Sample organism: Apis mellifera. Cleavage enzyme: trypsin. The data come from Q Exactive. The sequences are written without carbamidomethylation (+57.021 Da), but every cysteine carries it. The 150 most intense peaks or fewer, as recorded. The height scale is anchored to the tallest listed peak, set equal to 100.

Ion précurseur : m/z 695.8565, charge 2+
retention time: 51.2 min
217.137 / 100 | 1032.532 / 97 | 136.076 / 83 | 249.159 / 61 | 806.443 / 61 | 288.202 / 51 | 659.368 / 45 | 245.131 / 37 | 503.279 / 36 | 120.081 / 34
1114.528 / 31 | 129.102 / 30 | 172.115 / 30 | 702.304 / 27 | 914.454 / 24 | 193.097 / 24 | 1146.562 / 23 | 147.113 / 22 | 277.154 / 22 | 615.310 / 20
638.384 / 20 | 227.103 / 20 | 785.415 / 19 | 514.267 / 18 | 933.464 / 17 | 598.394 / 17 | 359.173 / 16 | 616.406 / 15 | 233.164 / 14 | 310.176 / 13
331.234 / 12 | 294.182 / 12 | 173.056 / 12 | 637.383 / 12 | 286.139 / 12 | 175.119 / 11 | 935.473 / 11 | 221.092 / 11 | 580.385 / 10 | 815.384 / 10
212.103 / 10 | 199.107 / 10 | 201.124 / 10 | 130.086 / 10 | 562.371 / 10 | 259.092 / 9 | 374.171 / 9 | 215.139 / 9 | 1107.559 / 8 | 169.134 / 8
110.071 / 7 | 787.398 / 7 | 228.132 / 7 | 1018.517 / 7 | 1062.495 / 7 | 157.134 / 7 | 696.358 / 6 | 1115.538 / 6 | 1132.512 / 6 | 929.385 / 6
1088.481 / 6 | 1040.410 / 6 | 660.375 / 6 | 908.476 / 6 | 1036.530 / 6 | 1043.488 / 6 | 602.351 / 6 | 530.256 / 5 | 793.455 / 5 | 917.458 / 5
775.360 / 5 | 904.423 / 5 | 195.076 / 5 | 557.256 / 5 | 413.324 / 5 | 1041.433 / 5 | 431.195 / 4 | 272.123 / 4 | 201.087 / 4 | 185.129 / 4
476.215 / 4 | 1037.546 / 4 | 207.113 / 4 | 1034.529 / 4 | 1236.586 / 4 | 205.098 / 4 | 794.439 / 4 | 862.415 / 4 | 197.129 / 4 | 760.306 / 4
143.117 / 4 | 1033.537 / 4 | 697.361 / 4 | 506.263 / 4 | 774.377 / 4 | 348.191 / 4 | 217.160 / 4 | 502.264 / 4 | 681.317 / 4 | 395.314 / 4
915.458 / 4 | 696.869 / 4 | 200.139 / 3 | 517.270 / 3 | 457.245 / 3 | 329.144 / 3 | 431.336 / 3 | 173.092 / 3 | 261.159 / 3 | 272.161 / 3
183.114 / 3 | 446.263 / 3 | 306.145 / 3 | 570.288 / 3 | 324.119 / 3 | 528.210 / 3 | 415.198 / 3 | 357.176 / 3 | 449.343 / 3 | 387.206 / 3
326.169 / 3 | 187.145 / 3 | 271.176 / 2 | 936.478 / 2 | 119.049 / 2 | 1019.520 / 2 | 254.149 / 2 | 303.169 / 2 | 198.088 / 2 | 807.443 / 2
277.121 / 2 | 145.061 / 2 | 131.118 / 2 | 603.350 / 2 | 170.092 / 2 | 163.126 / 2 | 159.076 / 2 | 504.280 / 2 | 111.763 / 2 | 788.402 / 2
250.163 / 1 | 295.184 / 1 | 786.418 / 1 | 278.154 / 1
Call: MLNPEFGVGDIAK - 99%
Modifications: none
Elemental formula: C62H99N15O19S
Calculated monoisotopic mass: 1389.6962 Da
Error: +1.6 ppm
Explained intensity: 39%
Bonds covered: 10 of 12
Source protein: High mobility group protein DSP1 (LOC725551, A0A7M7L1Y4)
Location: 342-354
Organism: Apis mellifera
Measured neutral mass: 1389.698 Da
Labelled peaks: 217.137 -> a(2) | 1032.532 -> y(10) | 806.443 -> y(8) | 659.368 -> y(7) | 245.131 -> b(2) | 503.279 -> y(5) | 120.081 -> immonium F | 129.102 -> y(1)-H2O | 1146.562 -> y(11) | 147.113 -> y(1) | 359.173 -> b(3) | 331.234 -> y(3) | 286.139 -> internal GDI | 935.473 -> y(9) | 201.124 -> y(2)-NH3 | 130.086 -> y(1)-NH3 | 374.171 -> internal PEF | 660.375 -> y(7) 13C | 602.351 -> y(6) | 530.256 -> internal PEFGV | 917.458 -> y(9)-H2O | 272.123 -> internal VGD | 1033.537 -> y(10) 13C | 200.139 -> y(2)-H2O | 329.144 -> internal GVGD | 446.263 -> y(4) | 357.176 -> internal GDIA | 936.478 -> y(9) 13C | 807.443 -> y(8) 13C | 603.350 -> y(6) 13C | 504.280 -> y(5) 13C